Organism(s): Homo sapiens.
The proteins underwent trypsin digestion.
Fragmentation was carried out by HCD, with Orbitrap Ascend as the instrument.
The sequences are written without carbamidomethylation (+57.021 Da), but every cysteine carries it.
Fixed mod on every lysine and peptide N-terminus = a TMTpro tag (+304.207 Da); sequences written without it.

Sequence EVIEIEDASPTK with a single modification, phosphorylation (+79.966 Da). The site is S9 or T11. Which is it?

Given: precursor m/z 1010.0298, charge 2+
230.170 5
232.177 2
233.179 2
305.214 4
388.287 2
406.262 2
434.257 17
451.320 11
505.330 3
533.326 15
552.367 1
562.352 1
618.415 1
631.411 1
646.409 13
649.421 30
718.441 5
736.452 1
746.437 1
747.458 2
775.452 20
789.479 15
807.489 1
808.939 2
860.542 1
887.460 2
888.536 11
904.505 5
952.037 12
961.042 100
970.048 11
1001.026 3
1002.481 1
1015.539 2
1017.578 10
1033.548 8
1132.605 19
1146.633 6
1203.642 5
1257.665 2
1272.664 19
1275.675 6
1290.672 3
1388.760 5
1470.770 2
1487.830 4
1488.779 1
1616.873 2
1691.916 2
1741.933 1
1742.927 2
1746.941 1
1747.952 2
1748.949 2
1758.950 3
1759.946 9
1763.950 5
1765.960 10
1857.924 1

Looking at y2 at 552.367 and y3 at 649.421, the match is with S9, not with T11. The position is S9, as in EVIEIEDAS[+79.9663]PTK.

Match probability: 99%
Peak assignments: 451.320: y1, 552.367: y2, 649.421: y3, 887.460: y5, 1002.481: y6, 434.257: b1, 533.326: b2, 646.409: b3, 775.452: b4, 888.536: b5, 1017.578: b6, 1132.605: b7, 1203.642: b8, 631.411: y3-H2O, 718.441: y4-H3PO4, 789.479: y5-H3PO4, 904.505: y6-H3PO4, 1033.548: y7-H3PO4, 1146.633: y8-H3PO4, 1275.675: y9-H3PO4, 1388.760: y10-H3PO4, 1487.830: y11-H3PO4, 1272.664: b9-H3PO4, 1470.770: b11-H3PO4, 406.262: a1, 505.330: a2, 618.415: a3, 747.458: a4, 860.542: a5, 961.042: precursor-H3PO4^2, 1001.026: precursor-H2O^2, 305.214: intact tag